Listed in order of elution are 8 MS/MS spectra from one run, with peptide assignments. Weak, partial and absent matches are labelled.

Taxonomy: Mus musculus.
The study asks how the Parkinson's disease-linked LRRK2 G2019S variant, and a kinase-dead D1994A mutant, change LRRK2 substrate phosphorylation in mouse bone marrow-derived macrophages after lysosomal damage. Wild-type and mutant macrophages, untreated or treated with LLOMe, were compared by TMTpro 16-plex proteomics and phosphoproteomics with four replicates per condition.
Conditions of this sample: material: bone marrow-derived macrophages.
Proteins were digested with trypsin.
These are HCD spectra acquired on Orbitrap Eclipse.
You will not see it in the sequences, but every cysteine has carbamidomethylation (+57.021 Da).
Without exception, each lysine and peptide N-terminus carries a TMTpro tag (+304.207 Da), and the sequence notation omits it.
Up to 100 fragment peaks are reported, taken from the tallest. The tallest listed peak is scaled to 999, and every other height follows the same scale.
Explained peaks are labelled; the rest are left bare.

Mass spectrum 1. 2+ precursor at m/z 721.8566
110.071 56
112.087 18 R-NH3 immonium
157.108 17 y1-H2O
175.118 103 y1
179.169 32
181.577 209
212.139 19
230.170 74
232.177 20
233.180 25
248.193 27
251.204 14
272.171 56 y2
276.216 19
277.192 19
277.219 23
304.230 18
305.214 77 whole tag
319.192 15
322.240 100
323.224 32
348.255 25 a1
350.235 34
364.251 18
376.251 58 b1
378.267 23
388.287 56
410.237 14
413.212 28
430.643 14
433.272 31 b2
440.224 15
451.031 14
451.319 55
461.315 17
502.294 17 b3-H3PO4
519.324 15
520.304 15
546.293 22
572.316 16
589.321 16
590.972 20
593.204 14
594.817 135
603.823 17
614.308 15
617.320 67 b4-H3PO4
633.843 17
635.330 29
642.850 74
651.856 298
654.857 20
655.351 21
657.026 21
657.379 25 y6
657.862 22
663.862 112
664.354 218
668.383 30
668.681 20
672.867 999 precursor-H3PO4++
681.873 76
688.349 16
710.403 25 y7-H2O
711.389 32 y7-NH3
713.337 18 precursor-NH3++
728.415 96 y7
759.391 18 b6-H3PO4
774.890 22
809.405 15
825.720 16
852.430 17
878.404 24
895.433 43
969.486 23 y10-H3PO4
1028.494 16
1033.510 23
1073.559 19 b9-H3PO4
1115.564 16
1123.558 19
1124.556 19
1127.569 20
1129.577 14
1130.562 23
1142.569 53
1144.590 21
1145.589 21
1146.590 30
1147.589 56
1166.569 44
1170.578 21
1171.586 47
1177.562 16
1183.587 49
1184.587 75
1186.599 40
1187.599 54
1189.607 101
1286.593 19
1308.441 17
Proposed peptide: AGS(ph)DAAASRPR
Certainty: confident, 98%
Other candidates: none found
Backbone bonds with an ion: 6 of 10; From protein: Large ribosomal subunit protein eL6 (Rpl6, P47911); Order taken from the database: S3-D4, A6-R9

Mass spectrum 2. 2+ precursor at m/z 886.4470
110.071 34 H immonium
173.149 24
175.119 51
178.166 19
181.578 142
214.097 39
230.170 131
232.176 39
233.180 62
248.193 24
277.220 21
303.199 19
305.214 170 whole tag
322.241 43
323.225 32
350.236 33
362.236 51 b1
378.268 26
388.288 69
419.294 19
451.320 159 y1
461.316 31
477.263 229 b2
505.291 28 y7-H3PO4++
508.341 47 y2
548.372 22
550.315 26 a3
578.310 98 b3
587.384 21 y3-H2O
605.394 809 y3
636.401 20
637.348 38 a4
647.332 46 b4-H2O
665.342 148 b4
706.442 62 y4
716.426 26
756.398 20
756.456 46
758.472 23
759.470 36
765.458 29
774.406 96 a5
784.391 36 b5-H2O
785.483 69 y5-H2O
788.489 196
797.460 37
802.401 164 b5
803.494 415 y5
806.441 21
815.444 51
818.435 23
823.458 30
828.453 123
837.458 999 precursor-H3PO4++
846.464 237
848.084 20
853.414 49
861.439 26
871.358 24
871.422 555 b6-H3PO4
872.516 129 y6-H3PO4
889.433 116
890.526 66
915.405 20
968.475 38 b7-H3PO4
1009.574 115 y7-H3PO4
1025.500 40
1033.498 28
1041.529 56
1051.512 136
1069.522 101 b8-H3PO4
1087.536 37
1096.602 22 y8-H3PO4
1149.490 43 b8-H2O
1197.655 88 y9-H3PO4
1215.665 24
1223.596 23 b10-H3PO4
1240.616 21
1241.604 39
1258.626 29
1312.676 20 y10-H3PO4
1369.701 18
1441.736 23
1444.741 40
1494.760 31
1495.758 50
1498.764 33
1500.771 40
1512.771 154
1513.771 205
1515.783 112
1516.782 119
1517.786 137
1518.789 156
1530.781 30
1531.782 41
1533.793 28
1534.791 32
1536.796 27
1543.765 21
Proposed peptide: GDTSHS(ph)PTPGK
Certainty: confident, 99%
Other candidates: none found
Backbone bonds with an ion: 10 of 10; From protein: CTTNBP2 N-terminal-like protein (Cttnbp2nl, Q99LJ0); Order taken from the database: none

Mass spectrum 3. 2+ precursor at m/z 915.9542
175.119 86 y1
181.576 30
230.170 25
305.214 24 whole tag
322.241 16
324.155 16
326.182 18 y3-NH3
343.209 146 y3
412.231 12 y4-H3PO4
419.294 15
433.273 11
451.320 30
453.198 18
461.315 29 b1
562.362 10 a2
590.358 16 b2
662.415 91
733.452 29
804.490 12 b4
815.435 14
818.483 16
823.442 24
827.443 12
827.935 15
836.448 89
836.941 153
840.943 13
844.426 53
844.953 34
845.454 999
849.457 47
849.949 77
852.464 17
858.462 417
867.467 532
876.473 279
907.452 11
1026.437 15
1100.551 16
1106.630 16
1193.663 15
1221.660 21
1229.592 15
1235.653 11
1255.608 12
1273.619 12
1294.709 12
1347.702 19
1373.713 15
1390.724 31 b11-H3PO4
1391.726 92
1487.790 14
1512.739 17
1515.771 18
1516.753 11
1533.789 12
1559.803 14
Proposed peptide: RELTGSNASTS(ph)PAR
Certainty: leaning, 75%
Other candidates: RELTGS(ph)NASTSPAR (doubtful, 10%); RELTGSNAS(ph)TSPAR (doubtful, 5%)
The peaks do not settle the modification site.
From protein: Bromodomain adjacent to zinc finger domain protein 2A (Baz2a, Q91YE5)

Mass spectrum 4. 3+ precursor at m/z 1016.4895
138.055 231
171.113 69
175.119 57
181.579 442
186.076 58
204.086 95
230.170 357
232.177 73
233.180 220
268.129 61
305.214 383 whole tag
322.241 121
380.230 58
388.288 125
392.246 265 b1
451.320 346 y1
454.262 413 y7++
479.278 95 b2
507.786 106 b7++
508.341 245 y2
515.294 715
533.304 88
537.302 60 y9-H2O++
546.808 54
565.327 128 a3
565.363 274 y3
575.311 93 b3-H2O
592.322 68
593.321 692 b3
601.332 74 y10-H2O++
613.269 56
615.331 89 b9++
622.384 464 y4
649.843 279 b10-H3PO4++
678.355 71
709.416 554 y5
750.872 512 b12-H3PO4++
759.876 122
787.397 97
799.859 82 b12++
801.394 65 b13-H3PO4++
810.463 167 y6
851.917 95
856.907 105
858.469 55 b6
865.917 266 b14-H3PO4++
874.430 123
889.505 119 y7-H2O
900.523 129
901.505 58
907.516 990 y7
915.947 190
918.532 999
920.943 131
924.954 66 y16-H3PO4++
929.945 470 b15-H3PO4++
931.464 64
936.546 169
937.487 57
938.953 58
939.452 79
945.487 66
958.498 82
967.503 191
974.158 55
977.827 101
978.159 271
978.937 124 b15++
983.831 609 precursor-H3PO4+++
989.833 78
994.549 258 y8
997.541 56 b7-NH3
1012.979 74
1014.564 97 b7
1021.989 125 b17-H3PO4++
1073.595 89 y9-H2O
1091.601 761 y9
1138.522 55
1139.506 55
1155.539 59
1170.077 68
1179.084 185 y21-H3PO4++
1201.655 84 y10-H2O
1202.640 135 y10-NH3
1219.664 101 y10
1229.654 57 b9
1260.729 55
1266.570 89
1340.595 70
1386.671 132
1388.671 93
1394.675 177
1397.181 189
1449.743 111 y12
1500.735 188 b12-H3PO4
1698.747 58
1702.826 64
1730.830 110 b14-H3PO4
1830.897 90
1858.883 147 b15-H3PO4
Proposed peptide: SSNPPARSQS(ph)SDTEQPSPTSGGGK
Certainty: fairly confident, 95%
Other candidates: none found
Backbone bonds with an ion: 17 of 23; From protein: Eukaryotic translation initiation factor 4B (Eif4b, Q8BGD9); Order taken from the database: P4-A6, S8-Q9, S10-D12, T13-E14

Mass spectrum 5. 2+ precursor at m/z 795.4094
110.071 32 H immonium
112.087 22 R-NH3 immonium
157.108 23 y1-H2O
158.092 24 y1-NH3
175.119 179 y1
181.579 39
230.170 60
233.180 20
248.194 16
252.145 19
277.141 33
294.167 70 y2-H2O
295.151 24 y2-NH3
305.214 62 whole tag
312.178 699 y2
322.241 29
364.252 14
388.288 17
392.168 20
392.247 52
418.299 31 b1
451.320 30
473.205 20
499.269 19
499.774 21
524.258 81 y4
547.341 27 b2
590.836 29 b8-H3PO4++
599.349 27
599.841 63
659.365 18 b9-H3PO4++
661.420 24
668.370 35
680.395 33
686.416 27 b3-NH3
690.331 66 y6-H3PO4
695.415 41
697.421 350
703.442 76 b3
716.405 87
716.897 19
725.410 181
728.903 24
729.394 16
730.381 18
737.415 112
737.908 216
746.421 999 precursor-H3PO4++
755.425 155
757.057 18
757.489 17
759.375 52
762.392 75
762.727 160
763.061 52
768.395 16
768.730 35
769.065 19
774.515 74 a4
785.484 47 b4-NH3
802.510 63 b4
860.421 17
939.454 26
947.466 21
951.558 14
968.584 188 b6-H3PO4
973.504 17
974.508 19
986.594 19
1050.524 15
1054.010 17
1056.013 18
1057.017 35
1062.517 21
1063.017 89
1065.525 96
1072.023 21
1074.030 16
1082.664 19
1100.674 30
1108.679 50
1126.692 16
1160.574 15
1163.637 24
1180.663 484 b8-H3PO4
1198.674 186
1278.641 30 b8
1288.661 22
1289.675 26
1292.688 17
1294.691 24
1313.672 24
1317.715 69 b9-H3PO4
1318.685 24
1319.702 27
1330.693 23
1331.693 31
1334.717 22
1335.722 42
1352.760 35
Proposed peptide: LERVPS(ph)PDHR
Certainty: confident, 99%
Other candidates: none found
Backbone bonds with an ion: 7 of 9; From protein: Pre-mRNA-splicing factor 38A (Prpf38a, Q4FK66); Order taken from the database: P5-S6, P7-D8

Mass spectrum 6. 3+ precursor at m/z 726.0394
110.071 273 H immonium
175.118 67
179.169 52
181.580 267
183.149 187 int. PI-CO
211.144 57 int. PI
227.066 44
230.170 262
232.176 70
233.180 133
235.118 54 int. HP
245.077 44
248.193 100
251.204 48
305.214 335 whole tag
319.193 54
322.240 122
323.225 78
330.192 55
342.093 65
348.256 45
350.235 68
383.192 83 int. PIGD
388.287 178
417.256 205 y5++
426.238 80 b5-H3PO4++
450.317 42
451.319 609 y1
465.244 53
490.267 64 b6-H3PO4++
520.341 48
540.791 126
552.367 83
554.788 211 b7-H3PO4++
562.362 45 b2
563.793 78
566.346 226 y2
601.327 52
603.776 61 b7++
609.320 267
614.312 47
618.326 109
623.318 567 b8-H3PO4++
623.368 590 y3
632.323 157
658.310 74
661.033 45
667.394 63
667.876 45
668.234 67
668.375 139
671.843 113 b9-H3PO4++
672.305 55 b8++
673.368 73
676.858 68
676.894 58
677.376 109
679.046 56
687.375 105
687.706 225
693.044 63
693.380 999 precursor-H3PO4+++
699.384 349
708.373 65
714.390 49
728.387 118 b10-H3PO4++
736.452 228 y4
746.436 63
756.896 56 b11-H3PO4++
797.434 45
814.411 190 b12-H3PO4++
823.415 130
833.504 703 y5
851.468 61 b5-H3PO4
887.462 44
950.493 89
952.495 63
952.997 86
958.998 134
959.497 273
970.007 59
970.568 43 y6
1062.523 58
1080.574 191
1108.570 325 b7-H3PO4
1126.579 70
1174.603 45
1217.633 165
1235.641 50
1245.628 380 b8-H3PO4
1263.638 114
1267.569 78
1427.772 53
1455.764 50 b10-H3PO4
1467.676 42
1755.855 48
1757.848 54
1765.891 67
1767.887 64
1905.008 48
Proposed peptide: TRYGS(ph)QEHPIGDK
Certainty: fairly confident, 95%
Other candidates: T(ph)RYGSQEHPIGDK (doubtful, 5%)
The peaks do not settle the modification site.
Backbone bonds with an ion: 7 of 12; From protein: Ras GTPase-activating protein 3 (Rasa3, Q60790); Order taken from the database: T1-R2, Y3-E7

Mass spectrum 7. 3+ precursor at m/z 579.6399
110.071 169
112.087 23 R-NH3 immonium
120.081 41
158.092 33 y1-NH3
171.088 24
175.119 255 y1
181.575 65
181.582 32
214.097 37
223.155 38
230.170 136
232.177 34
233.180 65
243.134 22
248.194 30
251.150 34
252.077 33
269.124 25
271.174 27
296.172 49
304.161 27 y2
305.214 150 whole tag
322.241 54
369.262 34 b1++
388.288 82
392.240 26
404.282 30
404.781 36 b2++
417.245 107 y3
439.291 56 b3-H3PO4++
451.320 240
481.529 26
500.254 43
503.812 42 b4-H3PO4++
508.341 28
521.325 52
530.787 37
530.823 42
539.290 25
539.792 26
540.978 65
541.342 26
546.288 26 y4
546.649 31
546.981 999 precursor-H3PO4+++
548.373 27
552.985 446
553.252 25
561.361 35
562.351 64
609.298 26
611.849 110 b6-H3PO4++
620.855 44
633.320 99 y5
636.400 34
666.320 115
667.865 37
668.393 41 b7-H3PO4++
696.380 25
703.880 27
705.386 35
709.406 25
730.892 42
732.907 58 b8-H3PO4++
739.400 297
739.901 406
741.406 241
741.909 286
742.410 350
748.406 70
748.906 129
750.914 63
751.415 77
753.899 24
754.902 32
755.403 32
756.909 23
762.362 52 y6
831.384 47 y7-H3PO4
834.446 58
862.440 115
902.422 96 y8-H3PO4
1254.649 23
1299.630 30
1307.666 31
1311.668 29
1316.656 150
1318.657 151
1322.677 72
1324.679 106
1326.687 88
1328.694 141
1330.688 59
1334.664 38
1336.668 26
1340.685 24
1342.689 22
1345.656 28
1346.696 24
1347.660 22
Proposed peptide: KAS(ph)ESELER
Certainty: confident, 99%
Other candidates: none found
Backbone bonds with an ion: 8 of 8; From protein: Plectin (Plec, Q9QXS1); Order taken from the database: none

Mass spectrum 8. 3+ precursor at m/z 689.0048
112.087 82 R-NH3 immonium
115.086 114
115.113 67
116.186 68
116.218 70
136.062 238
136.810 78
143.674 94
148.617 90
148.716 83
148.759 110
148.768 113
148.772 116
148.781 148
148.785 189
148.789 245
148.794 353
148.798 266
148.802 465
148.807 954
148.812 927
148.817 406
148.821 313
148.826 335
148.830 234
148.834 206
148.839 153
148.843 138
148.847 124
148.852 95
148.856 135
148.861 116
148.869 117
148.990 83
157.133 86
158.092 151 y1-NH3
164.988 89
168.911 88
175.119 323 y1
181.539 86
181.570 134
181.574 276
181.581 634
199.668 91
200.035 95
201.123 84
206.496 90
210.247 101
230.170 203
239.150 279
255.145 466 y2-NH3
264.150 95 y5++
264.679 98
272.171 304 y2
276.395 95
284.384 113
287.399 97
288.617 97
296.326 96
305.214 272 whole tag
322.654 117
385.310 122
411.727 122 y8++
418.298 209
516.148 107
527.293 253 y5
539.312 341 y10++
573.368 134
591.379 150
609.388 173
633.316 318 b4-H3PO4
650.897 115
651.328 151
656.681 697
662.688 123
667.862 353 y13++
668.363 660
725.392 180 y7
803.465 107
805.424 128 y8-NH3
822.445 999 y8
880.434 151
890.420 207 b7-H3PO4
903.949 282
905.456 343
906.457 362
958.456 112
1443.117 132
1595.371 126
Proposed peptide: S(ph)GSDAGEVRPPTPASPR
Certainty: tentative, 45%
Other candidates: SGS(ph)DAGEVRPPTPASPR (tentative, 45%)
The peaks do not settle the modification site.
From protein: Signal-induced proliferation-associated protein 1 (Sipa1, P46062)